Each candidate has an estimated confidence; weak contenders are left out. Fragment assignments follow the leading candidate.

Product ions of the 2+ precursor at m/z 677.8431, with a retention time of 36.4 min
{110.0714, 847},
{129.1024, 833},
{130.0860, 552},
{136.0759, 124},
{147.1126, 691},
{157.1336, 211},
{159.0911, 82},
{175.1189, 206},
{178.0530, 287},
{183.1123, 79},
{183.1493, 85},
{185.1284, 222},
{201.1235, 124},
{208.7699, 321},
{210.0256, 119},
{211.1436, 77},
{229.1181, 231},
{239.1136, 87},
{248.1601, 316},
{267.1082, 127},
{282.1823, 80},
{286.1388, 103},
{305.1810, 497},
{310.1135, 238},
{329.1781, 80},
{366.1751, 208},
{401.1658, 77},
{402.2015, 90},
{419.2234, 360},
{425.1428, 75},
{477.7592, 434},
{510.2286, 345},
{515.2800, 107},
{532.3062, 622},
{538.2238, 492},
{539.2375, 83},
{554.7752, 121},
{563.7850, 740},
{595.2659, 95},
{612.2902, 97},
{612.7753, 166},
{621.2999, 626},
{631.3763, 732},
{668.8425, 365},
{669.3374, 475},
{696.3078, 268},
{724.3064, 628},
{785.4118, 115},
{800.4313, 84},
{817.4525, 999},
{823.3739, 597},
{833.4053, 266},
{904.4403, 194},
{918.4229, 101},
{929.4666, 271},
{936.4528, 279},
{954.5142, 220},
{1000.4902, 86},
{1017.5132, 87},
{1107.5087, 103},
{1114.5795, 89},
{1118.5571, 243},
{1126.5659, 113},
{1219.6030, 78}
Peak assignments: 147.1126 y1+ +K; 248.1601 y2+ +T; 305.1810 y3+ +G; 419.2234 y4+ +N; 532.3062 y5+ +L; 631.3763 y6+ +V; 817.4525 y7+ +W; 954.5142 y8+ +H; 477.7592 y8++; 1126.5659 y10+ +GD; 563.7850 y10++; 621.2999 y11++ +D; 229.1181 b2+ +LD; 286.1388 b3+ +G; 401.1658 b4+ +D; 538.2238 b5+ +H; 724.3064 b6+ +W; 823.3739 b7+ +V; 936.4528 b8+ +L; 1107.5087 b10+ +NG; 129.1024 y1-H2O+; 130.0860 y1-NH3+; 402.2015 y4-NH3+; 515.2800 y5-NH3+; 800.4313 y7-NH3+; 554.7752 y10-H2O++; 612.2902 y11-H2O++; 201.1235 a2+; 510.2286 a5+; 696.3078 a6+; 310.1135 GDH internal; 425.1428 DGDH internal; 110.0714 H immonium; 159.0911 W immonium
Assignment: LDGDHWVLNGTK
Certainty: almost certain
PTMs: none | Mass error: +2.9 ppm | Explained intensity: 72% | Backbone bonds with an ion: 11 of 11 | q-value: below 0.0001 | Source protein: Acyl-CoA dehydrogenase (RAM_05075, A0A9R0NRW4) | Residues: 145-156 | Protein's organism: Amycolatopsis mediterranei | Neutral mass: 1353.672 Da
Likely co-fragmented peptide: EHVPEPGTAPLAGNSIATDR/3 at m/z 678.01, with 175.1189 y1+; 267.1082 b2+; 366.1751 b3+; 833.4053 y8+; 904.4403 y9+; 1114.5795 y11+

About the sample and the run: This sample is of Amycolatopsis mediterranei S699 origin. For digestion, trypsin was used. Data were collected on Q Exactive.